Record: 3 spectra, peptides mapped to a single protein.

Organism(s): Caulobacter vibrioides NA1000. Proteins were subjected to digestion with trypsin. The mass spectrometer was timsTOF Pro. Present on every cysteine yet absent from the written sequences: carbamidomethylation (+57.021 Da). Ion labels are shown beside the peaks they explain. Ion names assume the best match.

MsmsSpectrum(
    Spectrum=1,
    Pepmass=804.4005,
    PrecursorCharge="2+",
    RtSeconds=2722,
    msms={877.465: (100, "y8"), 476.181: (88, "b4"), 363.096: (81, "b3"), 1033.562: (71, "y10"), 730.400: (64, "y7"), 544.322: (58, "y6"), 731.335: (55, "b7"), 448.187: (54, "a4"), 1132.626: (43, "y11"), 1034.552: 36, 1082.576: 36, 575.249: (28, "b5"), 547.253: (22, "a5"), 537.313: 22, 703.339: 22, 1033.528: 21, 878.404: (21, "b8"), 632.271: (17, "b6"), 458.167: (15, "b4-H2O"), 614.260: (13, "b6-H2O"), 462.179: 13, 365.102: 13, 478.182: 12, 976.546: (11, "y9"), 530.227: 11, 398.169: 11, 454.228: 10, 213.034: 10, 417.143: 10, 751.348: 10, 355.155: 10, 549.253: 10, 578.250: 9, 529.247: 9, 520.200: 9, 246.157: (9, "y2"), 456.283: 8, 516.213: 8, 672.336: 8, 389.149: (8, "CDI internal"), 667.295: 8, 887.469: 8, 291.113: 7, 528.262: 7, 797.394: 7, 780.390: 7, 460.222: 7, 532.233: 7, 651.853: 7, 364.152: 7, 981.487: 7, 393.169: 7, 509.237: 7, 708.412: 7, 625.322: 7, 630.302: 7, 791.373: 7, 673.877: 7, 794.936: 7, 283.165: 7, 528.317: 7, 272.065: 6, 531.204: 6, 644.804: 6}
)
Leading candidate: SCDIVGVFWGAAVAR
Estimated confidence: confident
Competing matches: none in contention

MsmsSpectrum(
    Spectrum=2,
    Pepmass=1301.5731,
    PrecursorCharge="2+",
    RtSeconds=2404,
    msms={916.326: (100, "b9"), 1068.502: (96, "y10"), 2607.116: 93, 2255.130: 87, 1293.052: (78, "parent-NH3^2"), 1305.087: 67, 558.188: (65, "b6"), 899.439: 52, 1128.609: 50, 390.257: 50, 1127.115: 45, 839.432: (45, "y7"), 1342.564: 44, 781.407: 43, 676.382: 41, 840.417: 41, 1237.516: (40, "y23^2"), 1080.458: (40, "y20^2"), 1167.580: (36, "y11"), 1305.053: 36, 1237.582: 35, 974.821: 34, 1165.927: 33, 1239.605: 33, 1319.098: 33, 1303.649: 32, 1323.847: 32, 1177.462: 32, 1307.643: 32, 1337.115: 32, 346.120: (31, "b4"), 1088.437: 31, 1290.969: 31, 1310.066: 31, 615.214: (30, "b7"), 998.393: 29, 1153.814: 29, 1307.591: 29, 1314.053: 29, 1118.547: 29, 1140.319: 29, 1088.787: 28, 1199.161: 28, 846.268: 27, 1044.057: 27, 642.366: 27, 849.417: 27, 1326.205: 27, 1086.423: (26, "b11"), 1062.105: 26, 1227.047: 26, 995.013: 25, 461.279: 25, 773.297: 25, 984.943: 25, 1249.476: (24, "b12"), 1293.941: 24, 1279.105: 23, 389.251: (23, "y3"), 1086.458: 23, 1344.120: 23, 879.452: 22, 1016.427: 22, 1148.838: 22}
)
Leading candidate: GACGPDGWDVAYDAVGGDYSEATIR
Estimated confidence: probable
Competing matches: none in contention

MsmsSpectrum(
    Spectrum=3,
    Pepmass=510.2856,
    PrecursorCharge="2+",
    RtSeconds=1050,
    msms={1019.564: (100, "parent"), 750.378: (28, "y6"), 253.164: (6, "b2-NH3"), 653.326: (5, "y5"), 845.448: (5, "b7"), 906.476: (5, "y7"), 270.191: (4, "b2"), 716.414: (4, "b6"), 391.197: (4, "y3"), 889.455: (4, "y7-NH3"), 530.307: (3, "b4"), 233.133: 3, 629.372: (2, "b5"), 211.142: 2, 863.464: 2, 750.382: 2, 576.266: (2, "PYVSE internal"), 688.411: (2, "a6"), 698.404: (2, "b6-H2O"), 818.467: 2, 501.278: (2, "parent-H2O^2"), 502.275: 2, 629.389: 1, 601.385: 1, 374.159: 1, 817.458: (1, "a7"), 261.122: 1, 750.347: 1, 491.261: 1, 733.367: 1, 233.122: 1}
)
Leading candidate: IRPYVSER
Estimated confidence: confident
Competing matches: none in contention

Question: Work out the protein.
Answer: Quinone oxidoreductase (CCNA_00095, A0A0H3C4H1).

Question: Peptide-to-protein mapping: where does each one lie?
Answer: GACGPDGWDVAYDAVGGDYSEATIR (210-234), SCDIVGVFWGAAVAR (263-277), IRPYVSER (298-305).

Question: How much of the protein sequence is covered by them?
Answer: They cover 48 of 332 residues (14%).